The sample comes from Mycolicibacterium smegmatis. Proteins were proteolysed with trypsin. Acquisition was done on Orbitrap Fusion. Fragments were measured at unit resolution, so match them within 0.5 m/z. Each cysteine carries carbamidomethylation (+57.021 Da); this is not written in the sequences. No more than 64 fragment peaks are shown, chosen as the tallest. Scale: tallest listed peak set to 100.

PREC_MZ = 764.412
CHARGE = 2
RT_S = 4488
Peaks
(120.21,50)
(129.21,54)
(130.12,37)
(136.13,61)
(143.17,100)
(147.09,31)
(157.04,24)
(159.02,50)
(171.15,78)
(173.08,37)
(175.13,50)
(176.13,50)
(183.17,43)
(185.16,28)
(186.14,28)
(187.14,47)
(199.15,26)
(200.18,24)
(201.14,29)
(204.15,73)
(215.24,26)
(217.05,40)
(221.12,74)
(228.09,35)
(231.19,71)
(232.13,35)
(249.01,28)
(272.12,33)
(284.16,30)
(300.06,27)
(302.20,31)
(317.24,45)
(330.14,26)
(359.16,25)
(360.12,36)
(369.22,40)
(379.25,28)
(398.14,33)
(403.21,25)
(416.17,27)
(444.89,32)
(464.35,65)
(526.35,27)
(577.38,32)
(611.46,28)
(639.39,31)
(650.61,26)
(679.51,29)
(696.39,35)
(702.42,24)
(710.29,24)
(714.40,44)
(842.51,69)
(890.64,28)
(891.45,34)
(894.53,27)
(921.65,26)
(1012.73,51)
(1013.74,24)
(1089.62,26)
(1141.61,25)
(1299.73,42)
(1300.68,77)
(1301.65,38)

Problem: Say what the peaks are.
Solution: 147.09 [y1+]; 204.15 [y2+]; 317.24 [y3+]; 464.35 [y4+]; 577.38 [y5+]; 714.40 [y6+]; 842.51 [y8+]; 1012.73 [y10+]; 1141.61 [y11+]; 679.51 [y13++]; 171.15 [b2+]; 272.12 [b3+]; 129.21 [y1-H2O+]; 186.14 [y2-H2O+]; 696.39 [y6-H2O+]; 369.22 [b4-H2O+]; 143.17 [a2+]; 359.16 [a4+]; 120.21 [immonium F]; 1013.74 [y10+ M+1]

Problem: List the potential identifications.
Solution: GLTDEGLGAHLFLGK (confidence 99%)

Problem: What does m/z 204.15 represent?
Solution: m/z 204.15 is y2+: the last 2 residues (GK), charge 1+.

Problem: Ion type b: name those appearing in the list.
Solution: b2 and b3.